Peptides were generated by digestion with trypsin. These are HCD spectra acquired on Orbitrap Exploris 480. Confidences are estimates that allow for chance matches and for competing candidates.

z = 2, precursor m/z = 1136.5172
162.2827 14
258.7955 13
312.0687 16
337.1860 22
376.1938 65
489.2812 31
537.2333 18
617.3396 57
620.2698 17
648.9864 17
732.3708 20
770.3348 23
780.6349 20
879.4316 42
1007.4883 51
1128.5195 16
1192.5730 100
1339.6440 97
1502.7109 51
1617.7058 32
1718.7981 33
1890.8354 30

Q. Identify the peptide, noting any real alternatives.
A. GPLNGDTDYFGQQFDQLSNR (99%)

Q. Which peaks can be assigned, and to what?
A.
- y10, 1192.5730
- y11, 1339.6440
- y3, 376.1938
- y5, 617.3396
- y8, 1007.4883
- y12, 1502.7109
- y7, 879.4316
- y14, 1718.7981
- y4, 489.2812
- y16, 1890.8354
- b8, 770.3348
- y6, 732.3708
- b6-NH3, 537.2333

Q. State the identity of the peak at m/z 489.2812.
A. m/z 489.2812 is due to y4, that is, the last 4 residues (LSNR), charge 1+.

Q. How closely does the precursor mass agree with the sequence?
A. Since the calculated m/z is 1136.5169, the error works out to +0.3 ppm.